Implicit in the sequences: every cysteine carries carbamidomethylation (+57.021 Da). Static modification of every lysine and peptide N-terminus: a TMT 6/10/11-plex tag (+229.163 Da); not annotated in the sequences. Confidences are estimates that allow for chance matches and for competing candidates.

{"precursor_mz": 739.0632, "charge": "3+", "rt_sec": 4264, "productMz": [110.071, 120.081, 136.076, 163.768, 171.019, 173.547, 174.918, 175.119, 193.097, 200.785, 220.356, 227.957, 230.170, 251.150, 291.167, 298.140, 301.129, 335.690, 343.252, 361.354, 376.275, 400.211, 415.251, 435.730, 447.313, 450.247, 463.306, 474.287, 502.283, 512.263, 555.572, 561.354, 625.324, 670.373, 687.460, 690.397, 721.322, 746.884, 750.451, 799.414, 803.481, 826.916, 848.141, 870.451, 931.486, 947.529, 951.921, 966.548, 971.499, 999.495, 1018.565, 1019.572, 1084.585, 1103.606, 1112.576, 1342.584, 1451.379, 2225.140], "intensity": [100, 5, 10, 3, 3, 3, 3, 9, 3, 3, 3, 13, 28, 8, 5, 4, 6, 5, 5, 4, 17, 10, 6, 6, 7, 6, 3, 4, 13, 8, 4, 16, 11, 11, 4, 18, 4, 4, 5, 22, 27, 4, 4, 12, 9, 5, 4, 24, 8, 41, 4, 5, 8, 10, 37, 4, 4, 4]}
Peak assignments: 376.275: y1, 447.313: y2, 561.354: y3, 690.397: y4, 803.481: y5, 966.548: y6, 1103.606: y7, 415.251: b2, 502.283: b3, 670.373: b5, 799.414: b6, 870.451: b7, 999.495: b8, 1112.576: b9, 625.324: b10^2, 474.287: a3, 971.499: a8, 1084.585: a9, 251.150: internal-LH, 298.140: internal-PAE, 301.129: internal-HY, 110.071: Imm-H, 136.076: Imm-Y, 230.170: tag ion
Interpretation: GQSPAEAELHYLENAK, high
PTMs: only the fixed ones | Share of listed intensity explained: 73% | Bond coverage: 13 of 15 | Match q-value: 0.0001 | Order not shown by the fragments: G1-Q2, P4-A5

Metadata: The sample was sourced from Drosophila melanogaster. The digesting enzyme was trypsin. Peptides were fragmented with HCD and the spectra were recorded on Orbitrap Fusion.